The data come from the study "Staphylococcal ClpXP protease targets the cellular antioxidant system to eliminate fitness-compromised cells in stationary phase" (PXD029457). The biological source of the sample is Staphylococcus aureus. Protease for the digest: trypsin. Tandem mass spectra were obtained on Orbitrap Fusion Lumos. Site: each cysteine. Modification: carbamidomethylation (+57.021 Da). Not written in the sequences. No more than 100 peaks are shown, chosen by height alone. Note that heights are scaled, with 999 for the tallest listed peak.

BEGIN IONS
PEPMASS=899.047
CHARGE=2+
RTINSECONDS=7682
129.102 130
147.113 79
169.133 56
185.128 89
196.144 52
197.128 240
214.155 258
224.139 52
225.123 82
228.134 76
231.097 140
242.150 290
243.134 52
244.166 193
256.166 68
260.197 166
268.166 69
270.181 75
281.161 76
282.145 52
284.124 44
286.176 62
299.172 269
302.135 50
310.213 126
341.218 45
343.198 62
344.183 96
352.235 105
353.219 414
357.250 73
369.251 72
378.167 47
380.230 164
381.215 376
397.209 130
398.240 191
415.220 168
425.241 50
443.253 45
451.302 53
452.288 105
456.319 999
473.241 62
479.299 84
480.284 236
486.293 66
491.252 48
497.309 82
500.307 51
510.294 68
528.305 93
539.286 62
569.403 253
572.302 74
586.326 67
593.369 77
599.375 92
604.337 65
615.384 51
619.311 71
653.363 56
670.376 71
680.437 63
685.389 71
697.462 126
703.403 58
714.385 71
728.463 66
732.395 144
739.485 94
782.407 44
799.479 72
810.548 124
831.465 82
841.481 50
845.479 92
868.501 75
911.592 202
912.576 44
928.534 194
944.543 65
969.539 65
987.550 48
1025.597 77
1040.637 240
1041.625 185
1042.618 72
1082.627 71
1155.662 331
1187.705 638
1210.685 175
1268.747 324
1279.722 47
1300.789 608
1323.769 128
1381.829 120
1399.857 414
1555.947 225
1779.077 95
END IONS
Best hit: QLGVVLFETLQLPVIK
ID confidence: firm, 99%
Mods: none
Elemental formula: C86H145N19O22
Theoretical neutral mass: 1796.0812 Da
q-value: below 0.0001
Neutral mass: 1796.079 Da
Assignments: 129.102 y1-H2O; 147.113 y1; 169.133 PV-CO internal; 197.128 PV internal; 214.155 a2; 224.139 b2-H2O; 225.123 b2-NH3; 231.097 ET internal; 242.150 b2; 256.166 GVV internal; 260.197 y2; 270.181 LGV internal; 281.161 b3-H2O; 282.145 b3-NH3; 299.172 b3; 310.213 LPV internal; 343.198 TLQ internal; 344.183 ETL internal; 369.251 LGVV internal; 378.167 FET internal; 380.230 b4-H2O; 381.215 b4-NH3; 398.240 b4; 452.288 LQLP internal; 456.319 y4; 479.299 b5-H2O; 480.284 b5-NH3; 491.252 LFET internal; 497.309 b5; 569.403 y5; 593.369 b6-NH3; 680.437 y6-NH3; 697.462 y6; 810.548 y7; 868.501 b8-H2O; 911.592 y8; 969.539 b9-H2O; 987.550 b9; 1040.637 y9; 1082.627 b10-H2O; 1187.705 y10; 1210.685 b11-H2O; 1300.789 y11; 1323.769 b12-H2O; 1399.857 y12; 1555.947 y14
Looks chimeric with: LATEIINLESILELPK [z=2] - 185.128 b2; 244.166 y2; 286.176 b3; 357.250 y3; 415.220 b4; 486.293 y4; 528.305 b5; 599.375 y5; 928.534 y8; 1041.625 y9; 1155.662 y10; 1268.747 y11; 1381.829 y12